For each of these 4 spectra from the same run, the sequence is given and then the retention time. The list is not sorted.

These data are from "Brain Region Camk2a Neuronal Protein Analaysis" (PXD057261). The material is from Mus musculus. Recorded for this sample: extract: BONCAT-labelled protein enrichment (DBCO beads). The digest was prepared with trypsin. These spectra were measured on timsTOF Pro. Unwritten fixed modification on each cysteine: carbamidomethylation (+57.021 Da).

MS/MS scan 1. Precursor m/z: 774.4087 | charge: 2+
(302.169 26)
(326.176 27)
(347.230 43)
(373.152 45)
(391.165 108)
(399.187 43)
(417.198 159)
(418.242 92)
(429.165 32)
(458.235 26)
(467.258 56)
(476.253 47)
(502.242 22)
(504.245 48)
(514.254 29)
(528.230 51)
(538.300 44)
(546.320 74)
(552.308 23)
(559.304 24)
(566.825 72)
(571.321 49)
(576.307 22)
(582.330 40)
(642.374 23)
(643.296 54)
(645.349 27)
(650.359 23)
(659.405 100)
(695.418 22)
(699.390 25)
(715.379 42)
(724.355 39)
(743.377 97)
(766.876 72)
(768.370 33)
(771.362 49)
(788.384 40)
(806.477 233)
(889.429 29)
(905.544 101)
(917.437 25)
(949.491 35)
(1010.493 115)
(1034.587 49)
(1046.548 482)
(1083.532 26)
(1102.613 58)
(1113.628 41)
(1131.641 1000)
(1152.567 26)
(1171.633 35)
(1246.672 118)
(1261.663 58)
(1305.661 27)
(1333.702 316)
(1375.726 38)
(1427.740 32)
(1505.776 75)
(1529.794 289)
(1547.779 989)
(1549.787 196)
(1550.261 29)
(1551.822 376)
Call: TISDPEVFLQASLK
Confidence: 0.90
Could also be: none
Explained peaks: {"1131.641": "y(10)", "1333.702": "y(12)", "806.477": "y(7)", "417.198": "b(4)", "1246.672": "y(11)", "905.544": "y(8)", "659.405": "y(6)", "546.320": "y(5)", "643.296": "b(6)", "1034.587": "y(9)", "347.230": "y(3)", "399.187": "b(4)-H2O", "715.379": "y(13)-NH3^2+", "1113.628": "y(10)-H2O", "724.355": "b(7)-H2O", "429.165": "int(SDPE)", "889.429": "b(8)", "514.254": "b(5)", "302.169": "b(3)", "642.374": "y(6)-NH3"}
tR = 25.7 min

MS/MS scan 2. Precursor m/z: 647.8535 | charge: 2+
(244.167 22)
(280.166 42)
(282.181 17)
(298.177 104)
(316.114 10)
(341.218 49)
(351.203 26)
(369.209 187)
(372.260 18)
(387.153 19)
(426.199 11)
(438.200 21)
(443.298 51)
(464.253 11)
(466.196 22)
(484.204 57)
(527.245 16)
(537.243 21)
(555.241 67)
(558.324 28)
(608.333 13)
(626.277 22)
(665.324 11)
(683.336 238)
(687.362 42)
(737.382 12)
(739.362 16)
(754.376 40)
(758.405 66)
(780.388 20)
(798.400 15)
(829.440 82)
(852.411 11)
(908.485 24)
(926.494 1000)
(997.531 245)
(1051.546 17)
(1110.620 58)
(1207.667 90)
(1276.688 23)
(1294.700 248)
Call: SPLAPAAEDAKPK
Confidence: 0.99
Could also be: none
Explained peaks: {"926.494": "y(9)", "1294.700": "prec", "997.531": "y(10)", "369.209": "b(4)", "298.177": "b(3)", "1207.667": "y(12)", "829.440": "y(8)", "555.241": "int(PAAEDA)", "758.405": "y(7)", "1110.620": "y(11)", "484.204": "int(PAAED)", "443.298": "y(4)", "341.218": "a(4)", "280.166": "b(3)-H2O", "687.362": "y(6)", "558.324": "y(5)", "351.203": "b(4)-H2O", "908.485": "y(9)-H2O", "244.167": "y(2)", "387.153": "int(AAED)", "372.260": "y(3)", "1051.546": "b(11)", "282.181": "int(PLA)", "737.382": "b(8)", "852.411": "b(9)", "316.114": "int(AED)"}
tR = 8.5 min

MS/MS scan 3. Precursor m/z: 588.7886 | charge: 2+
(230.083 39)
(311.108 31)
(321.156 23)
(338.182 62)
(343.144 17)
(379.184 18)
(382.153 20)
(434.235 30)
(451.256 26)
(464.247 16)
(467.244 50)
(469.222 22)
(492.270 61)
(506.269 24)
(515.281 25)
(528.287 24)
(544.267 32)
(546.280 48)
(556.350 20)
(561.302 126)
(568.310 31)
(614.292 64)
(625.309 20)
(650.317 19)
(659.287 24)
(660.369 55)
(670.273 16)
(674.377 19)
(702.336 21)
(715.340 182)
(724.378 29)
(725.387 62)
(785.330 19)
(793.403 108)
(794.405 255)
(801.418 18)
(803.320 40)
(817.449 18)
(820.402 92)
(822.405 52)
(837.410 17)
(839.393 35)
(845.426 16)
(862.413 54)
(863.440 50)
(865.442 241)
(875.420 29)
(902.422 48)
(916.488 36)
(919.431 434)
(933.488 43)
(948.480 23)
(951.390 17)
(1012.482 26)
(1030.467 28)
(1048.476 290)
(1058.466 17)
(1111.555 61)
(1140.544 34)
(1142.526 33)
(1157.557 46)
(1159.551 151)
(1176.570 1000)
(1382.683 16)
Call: KEGFTFEYR
Confidence: 0.99
Could also be: none
Explained peaks: {"1176.570": "prec", "919.431": "y(7)", "1048.476": "y(8)", "715.340": "y(5)", "614.292": "y(4)", "338.182": "y(2)", "862.413": "y(6)", "839.393": "b(7)", "1030.467": "y(8)-H2O", "321.156": "y(2)-NH3"}
tR = 14.2 min

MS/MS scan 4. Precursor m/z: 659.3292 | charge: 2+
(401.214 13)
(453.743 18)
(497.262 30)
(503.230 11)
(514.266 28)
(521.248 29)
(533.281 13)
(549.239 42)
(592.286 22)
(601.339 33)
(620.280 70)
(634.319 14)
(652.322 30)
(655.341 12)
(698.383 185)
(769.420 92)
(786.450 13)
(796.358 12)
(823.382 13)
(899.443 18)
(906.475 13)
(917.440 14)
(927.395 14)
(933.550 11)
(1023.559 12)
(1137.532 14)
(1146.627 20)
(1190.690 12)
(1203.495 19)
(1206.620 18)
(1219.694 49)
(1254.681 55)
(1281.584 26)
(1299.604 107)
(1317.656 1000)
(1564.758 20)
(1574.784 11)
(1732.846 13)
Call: [-17.0265]-QAAASHAPSLPER
Confidence: 0.99
Could also be: none
Explained peaks: {"1317.656": "prec", "698.383": "y(6)", "769.420": "y(7)", "620.280": "b(7)", "549.239": "b(6)", "601.339": "y(5)", "497.262": "y(9)^2+", "521.248": "a(6)", "592.286": "a(7)", "899.443": "b(10)-H2O", "453.743": "y(8)^2+", "1206.620": "y(12)", "917.440": "b(10)", "401.214": "y(3)", "906.475": "y(8)"}
tR = 11.4 min